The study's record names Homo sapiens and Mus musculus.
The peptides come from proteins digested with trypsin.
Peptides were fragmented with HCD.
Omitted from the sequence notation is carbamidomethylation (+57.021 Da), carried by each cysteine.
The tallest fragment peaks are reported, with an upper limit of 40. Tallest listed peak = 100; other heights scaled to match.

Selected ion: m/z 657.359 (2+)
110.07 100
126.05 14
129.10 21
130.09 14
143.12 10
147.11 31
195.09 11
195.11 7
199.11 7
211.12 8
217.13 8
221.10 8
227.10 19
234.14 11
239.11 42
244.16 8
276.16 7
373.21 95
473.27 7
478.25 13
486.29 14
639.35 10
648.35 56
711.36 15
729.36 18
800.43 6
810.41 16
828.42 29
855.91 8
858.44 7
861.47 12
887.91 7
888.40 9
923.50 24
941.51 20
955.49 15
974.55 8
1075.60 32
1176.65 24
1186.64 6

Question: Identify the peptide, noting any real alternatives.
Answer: HTTIFEVLPEK
Posterior probability: 99%

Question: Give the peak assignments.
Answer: 110.07 -> H immonium; 373.21 -> y3; 648.35 -> precursor-H2O(2+); 239.11 -> b2; 1075.60 -> y9; 147.11 -> y1; 828.42 -> b7; 1176.65 -> y10; 923.50 -> b8-H2O; 129.10 -> y1-H2O; 941.51 -> b8; 227.10 -> internal-PE; 729.36 -> b6; 810.41 -> b7-H2O; 130.09 -> y1-NH3; 486.29 -> y4; 861.47 -> y7; 211.12 -> a2; 221.10 -> b2-H2O; 974.55 -> y8; 199.11 -> internal-PE-CO; 276.16 -> y2; 800.43 -> a7

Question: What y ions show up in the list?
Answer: y1, y2, y3, y4, y7, y8, y9 and y10.

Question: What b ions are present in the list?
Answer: b2, b6, b7 and b8.